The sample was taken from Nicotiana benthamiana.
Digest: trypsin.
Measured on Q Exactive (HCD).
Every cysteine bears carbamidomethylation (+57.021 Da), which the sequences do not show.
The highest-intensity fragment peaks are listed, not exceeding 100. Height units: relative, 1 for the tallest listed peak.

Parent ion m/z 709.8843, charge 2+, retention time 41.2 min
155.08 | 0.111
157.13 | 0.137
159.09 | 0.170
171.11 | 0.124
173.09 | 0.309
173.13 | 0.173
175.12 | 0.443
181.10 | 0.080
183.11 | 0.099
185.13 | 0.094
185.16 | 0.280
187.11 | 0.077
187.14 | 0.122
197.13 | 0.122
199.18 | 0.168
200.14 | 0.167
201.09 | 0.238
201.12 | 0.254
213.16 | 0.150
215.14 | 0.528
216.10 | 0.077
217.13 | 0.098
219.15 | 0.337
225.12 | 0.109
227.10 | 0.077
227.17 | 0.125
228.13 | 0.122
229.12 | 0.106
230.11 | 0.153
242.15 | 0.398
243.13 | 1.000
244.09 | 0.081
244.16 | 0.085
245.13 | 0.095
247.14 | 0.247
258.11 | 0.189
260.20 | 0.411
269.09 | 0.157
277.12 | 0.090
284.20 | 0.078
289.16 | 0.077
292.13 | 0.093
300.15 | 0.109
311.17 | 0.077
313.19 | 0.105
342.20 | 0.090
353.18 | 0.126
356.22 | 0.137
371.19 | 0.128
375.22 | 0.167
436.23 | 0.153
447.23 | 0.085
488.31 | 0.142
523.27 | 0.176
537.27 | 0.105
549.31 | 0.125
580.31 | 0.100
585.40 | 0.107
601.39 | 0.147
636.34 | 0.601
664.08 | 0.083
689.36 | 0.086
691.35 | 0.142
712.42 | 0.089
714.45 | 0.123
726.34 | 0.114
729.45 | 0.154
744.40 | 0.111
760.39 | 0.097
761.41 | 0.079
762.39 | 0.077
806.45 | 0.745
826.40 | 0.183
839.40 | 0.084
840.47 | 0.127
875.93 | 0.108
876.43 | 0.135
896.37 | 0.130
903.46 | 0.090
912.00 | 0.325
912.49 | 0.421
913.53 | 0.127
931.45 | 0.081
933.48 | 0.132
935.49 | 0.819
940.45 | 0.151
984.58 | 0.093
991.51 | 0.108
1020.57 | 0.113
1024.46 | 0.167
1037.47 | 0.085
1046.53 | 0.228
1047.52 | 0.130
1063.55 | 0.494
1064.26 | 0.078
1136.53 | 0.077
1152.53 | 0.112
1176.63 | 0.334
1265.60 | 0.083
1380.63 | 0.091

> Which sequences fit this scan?
LELQEGISLFNR (prob. 99%)

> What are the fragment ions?
m/z 175.12: y1
m/z 215.14: a2
m/z 225.12: b2-H2O
m/z 243.13: b2
m/z 289.16: y2
m/z 300.15: int EGI
m/z 353.18: int ELQ-H2O
m/z 356.22: b3
m/z 371.19: int ELQ
m/z 375.22: y6++
m/z 436.23: y3
m/z 523.27: y9-H2O++
m/z 549.31: y4
m/z 580.31: y10-NH3++
m/z 636.34: y5
m/z 806.45: y7
m/z 935.49: y8
m/z 1046.53: y9-NH3
m/z 1063.55: y9
m/z 1176.63: y10

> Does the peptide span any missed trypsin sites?
There are none.

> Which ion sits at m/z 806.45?
The m/z 806.45 peak is y7, meaning the last 7 residues (GISLFNR), charge 1+.

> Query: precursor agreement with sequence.
The expected m/z is 709.8855, making the error -1.7 ppm.

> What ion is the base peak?
m/z 243.13 is assigned as b2, that is, the first 2 residues (LE), charge 1+.